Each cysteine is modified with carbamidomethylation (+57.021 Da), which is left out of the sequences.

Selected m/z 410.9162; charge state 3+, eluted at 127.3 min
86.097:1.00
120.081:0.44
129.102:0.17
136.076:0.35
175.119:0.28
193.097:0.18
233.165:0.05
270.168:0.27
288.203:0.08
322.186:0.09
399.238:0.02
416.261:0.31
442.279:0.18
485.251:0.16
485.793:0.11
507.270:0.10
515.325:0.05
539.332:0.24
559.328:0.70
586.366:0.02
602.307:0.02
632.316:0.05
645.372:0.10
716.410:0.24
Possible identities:
1) LFRVEAVQLR | 99%
Intensity explained: 65%
Backbone bonds with an ion: 7 of 9
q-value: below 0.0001
Order not shown by the fragments: R3-E5
Ion assignments:
86.097:1.00 <immonium L/I>
120.081:0.44 <immonium F>
129.102:0.17 <?>
136.076:0.35 <?>
175.119:0.28 <y1>
193.097:0.18 <?>
233.165:0.05 <a2>
270.168:0.27 <?>
288.203:0.08 <y2>
322.186:0.09 <?>
399.238:0.02 <y3-NH3>
416.261:0.31 <y3>
442.279:0.18 <?>
485.251:0.16 <?>
485.793:0.11 <y8++>
507.270:0.10 <?>
515.325:0.05 <y4>
539.332:0.24 <?>
559.328:0.70 <y9++>
586.366:0.02 <y5>
602.307:0.02 <?>
632.316:0.05 <?>
645.372:0.10 <b5>
716.410:0.24 <b6>

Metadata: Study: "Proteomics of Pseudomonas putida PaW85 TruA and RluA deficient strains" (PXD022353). The sample was obtained from Pseudomonas putida KT2440. Sample conditions: strain: PaW85 (KT2440 isogenic); material: whole cells; genotype: wild type; medium: M9 glucose + casamino acids; time: mid-log phase. Proteins were digested with trypsin. Note that the instrument was LTQ Orbitrap XL.